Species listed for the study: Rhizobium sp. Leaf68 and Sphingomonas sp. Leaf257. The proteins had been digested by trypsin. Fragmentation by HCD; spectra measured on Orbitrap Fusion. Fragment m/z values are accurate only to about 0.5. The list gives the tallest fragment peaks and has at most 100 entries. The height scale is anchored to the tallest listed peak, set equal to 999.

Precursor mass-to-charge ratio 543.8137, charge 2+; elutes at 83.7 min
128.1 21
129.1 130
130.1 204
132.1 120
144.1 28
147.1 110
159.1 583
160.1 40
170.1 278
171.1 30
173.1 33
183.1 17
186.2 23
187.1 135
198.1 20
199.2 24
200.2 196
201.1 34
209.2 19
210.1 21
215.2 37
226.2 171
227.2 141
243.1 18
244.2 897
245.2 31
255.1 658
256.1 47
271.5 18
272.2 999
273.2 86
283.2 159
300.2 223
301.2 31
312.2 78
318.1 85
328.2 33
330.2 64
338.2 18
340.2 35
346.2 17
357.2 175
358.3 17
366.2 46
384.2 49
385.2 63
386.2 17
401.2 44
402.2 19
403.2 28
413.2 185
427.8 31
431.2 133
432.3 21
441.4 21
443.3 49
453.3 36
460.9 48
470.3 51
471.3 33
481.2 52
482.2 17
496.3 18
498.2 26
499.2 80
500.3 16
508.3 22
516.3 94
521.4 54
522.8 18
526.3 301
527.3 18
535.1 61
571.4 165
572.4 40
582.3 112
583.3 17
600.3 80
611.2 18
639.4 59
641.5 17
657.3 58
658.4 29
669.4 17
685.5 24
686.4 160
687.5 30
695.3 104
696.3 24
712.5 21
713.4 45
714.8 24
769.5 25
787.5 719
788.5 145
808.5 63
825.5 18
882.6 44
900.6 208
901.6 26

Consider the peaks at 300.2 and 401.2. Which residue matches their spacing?
For a gap of 101.0, the match is threonine (T), with residue mass 101.0.

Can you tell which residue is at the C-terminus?
Lysine [K].

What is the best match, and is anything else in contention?
WLTDTLLPK (firm)

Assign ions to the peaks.
129.1,y1-H2O+
130.1,y1-NH3+
147.1,y1+
226.2,y2-H2O+
244.2,y2+
272.2,a2+
283.2,b2-NH3+
300.2,b2+
340.2,y3-NH3+
357.2,y3+
358.3,y3+ isotope
401.2,b3+
470.3,y4+
498.2,b4-H2O+
516.3,b4+
571.4,y5+
572.4,y5+ isotope
686.4,y6+
687.5,y6+ isotope
769.5,y7-H2O+
787.5,y7+
788.5,y7+ isotope
882.6,y8-H2O+
900.6,y8+
901.6,y8+ isotope

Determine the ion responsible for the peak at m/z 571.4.
m/z 571.4 is labelled y5+, which refers to the last 5 residues (TLLPK), charge 1+.

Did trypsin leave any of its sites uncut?
Missed sites: 0.